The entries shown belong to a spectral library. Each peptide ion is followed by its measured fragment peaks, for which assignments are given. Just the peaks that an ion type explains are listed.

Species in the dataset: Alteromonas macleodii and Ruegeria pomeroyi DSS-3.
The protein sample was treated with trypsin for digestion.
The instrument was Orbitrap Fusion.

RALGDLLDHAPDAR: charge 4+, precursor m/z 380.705
157.109;48 y1-H2O
158.092;50 y1-NH3
169.097;32 int. AP
171.113;34 int. LG
175.119;183 y1
181.108;67 int. HA-CO
200.151;84 a2
209.103;135 int. HA
211.119;55 b2-NH3
213.087;43 int. PD
225.098;71 int. DH-CO
228.145;285 b2
229.128;40 y2-NH3
246.156;1000 y2
253.093;307 int. DH
284.124;31 int. APD
313.234;101 a3
324.129;108 int. DHA
333.669;174 y6^2+
341.229;177 b3
361.180;44 y3
366.176;150 int. LDH
370.254;48 a4
391.182;128 y7^2+
398.250;237 b4
421.183;48 int. DHAP
437.214;63 int. LDHA
438.719;32 y8-H2O^2+
447.725;122 y8^2+
458.235;357 y4
496.254;58 b5-NH3
504.269;33 y9^2+
513.278;779 b5
529.272;290 y5
608.351;35 b6-H2O
626.361;79 b6
666.329;88 y6
781.357;53 y7
Probability correct: 0.99

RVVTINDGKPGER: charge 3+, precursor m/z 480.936
155.080;14 int. PG
157.108;21 y1-H2O
158.091;40 y1-NH3
175.119;315 y1
183.112;28 int. VT-H2O
186.123;108 int. GK
201.123;362 int. VT
215.137;31 int. TI
228.180;14 a2
229.621;83 y4^2+
230.076;14 int. ND
322.176;31 y6^2+
327.246;28 a3
355.246;71 b3
361.183;53 y3
438.283;54 b4-H2O
440.217;27 y4-H2O
441.208;78 y4-NH3
456.293;206 b4
458.235;1000 y4
475.261;33 precursor-NH3^3+
541.383;98 a5
569.378;125 b5
586.324;25 y5
643.352;102 y6
683.423;71 b6
758.372;57 y7
781.406;32 b7-NH3
798.446;189 b7
838.445;49 b8-NH3
855.473;130 b8
872.409;50 y8
Probability correct: 0.99

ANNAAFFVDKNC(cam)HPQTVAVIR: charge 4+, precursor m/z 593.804
158.092;238 a2
169.061;399 b2-NH3
175.119;389 y1
186.087;738 b2
191.117;245 int. AF-CO
219.113;215 int. AF
226.118;322 int. PQ
257.124;239 int. NAA
267.149;216 int. FF-CO
283.103;298 b3-NH3
295.144;195 int. FF
300.130;212 b3
442.271;447 y8^2+
458.308;229 y4
557.375;143 y5
644.335;177 y16^3+
644.669;271 y16^3+ isotope
647.837;136 y11^2+
648.334;187 y11^2+ isotope
658.423;393 y6
668.014;165 y17^3+
668.348;309 y17^3+ isotope
711.884;311 y12^2+
769.394;427 y13^2+
786.484;149 y7
818.931;356 y14^2+
819.433;397 y14^2+ isotope
883.536;1000 y8
892.469;352 y15^2+
966.003;145 y16^2+
966.501;218 y16^2+ isotope
Probability correct: 0.99

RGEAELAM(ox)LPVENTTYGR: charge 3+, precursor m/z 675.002
175.119;277 y1
364.190;164 b7^2+
518.756;152 y9^2+
543.249;255 b5
656.335;315 b6
699.380;147 a7
711.336;189 y6
727.372;618 b7
810.408;187 b8-CH4SO
840.381;358 y7
874.410;469 b8
939.450;161 y8
959.495;169 a9
987.483;223 b9
1036.504;1000 y9
Probability correct: 0.99